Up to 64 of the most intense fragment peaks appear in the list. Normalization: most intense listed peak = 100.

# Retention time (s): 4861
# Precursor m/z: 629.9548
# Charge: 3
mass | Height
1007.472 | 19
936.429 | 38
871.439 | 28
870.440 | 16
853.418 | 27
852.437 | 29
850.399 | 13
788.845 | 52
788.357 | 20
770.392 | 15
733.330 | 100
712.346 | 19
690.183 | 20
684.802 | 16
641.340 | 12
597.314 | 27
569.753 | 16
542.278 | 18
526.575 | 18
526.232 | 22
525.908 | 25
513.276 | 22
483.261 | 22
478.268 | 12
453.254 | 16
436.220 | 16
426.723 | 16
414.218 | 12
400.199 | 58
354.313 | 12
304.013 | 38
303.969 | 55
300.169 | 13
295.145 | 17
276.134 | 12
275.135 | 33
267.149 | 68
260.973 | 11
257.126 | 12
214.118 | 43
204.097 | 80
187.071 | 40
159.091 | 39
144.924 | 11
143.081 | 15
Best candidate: FFQPTEMASHDFFQR
How sure: 99%
PTMs: none
Formula: C87H118N22O24S
Calculated monoisotopic mass: 1886.8410 Da
Error: +0.8 ppm
Share of listed intensity explained: 32%
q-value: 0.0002
Source protein: AP-2 complex subunit alpha (ap2a1, A0AB32TP30)
Organism: Danio rerio
Precursor neutral mass: 1886.843 Da
Residues whose order the peaks leave open: T5-E6, S9-H10, F12-R15
Fragment ions:
- y12 2+, 733.330
- a2, 267.149
- y13-NH3 2+, 788.845
- y7, 936.429
- y4, 597.314
- y13-H2O 2+, 788.357
- y8, 1007.472
- y5, 712.346
- b2, 295.145
- y9 2+, 569.753
- y11 2+, 684.802

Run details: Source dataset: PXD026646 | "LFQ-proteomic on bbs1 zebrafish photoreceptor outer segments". The sample derives from Danio rerio. Recorded for this sample: material: photoreceptor outer segments (retina); genotype: bbs1 knockout; time: adult, 5 months; extract: sucrose gradient enriched outer segments. Protease for the digest: trypsin. Note that the data were acquired on Q Exactive HF with HCD fragmentation.